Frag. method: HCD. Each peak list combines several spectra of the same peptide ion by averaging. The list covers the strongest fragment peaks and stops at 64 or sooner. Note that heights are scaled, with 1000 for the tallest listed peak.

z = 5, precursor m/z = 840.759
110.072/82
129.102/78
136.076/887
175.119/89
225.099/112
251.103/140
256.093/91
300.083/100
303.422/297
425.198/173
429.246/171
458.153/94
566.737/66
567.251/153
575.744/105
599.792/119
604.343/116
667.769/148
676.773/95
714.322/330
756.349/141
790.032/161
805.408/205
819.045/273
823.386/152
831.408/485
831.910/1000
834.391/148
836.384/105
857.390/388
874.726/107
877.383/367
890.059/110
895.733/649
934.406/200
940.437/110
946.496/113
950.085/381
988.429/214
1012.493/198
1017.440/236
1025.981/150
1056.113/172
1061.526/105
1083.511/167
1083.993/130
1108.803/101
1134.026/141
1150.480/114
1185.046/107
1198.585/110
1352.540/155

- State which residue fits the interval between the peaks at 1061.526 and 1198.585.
  Subtraction gives 137.059, which matches the residue mass of histidine (H) (137.059).

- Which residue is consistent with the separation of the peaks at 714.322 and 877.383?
  Spacing 163.061 -> tyrosine (Y), residue mass 163.063.

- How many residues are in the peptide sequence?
  36 amino acid residues.

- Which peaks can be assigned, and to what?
  175.119 [y1] | 604.343 [y5] | 946.496 [y8] | 1061.526 [y9] | 1198.585 [y10] | 599.792 [y10++] | 1025.981 [y17++] | 1083.511 [y18++] | 1134.026 [y19++] | 756.349 [y19+++] | 790.032 [y20+++] | 819.045 [y21+++] | 857.390 [y22+++] | 895.733 [y23+++] | 950.085 [y24+++] | 988.429 [y25+++] | 1017.440 [y26+++] | 567.251 [b5] | 714.322 [b6] | 877.383 [b7] | 934.406 [b8] | 1150.480 [b10] | 575.744 [b10++] | 1352.540 [b12] | 676.773 [b12++] | 566.737 [b10-H2O++] | 667.769 [b12-H2O++] | 110.072 [imm. H] | 136.076 [imm. Y]

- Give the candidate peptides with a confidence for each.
  VDTHNFYGTDSDYDDSTTDTATM[+15.9949]RFEHDINDNTTIR, almost certain, 99%

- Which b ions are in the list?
  b5, b6, b7, b8, b10 and b12.

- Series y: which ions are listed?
  y1, y5, y8, y9, y10, y17, y18, y19, y20, y21, y22, y23, y24, y25 and y26.

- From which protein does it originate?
  Catecholate siderophore receptor Fiu (fiu, P75780), residues 290 to 325.

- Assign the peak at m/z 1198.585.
  Ion: y10. m/z: 1198.585. Corresponds to the last 10 residues (HDINDNTTIR), charge 1+.